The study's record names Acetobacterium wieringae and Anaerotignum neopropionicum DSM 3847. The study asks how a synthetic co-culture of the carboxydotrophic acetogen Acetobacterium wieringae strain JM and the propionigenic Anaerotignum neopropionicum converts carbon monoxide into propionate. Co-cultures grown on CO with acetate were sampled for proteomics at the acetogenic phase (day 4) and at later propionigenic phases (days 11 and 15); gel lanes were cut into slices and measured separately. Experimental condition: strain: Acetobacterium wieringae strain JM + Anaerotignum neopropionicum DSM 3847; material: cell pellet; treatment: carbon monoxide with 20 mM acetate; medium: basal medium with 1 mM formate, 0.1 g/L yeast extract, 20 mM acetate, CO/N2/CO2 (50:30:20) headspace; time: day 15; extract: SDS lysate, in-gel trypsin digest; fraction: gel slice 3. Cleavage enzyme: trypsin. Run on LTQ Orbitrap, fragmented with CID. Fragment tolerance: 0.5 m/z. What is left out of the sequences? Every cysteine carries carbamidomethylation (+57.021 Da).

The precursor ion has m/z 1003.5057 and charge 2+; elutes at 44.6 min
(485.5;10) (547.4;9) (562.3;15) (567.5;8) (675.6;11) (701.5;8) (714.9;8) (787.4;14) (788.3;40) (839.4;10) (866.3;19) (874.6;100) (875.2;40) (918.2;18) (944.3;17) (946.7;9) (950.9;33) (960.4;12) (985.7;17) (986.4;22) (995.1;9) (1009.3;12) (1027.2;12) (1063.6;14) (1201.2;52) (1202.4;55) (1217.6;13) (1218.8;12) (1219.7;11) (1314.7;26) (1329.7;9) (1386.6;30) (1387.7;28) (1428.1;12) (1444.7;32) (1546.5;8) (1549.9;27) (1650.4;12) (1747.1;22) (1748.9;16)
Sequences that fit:
1) NGSPTYGQWAGVLLTEANK	0.99
Calculated mass: 2004.9905 Da; Precursor error: +3.2 ppm; Bond coverage: 9 of 18; Precursor neutral mass: 2004.997 Da
Ion assignments: y16^2+ (874.6), y7 (788.3), b14 (1444.7), y13 (1386.6), y13 M+1 (1387.7), y14 (1549.9), y17^2+ (918.2), y9 (944.3), y5 (562.3), b8-H2O (787.4), y18^2+ (946.7), y12 (1329.7)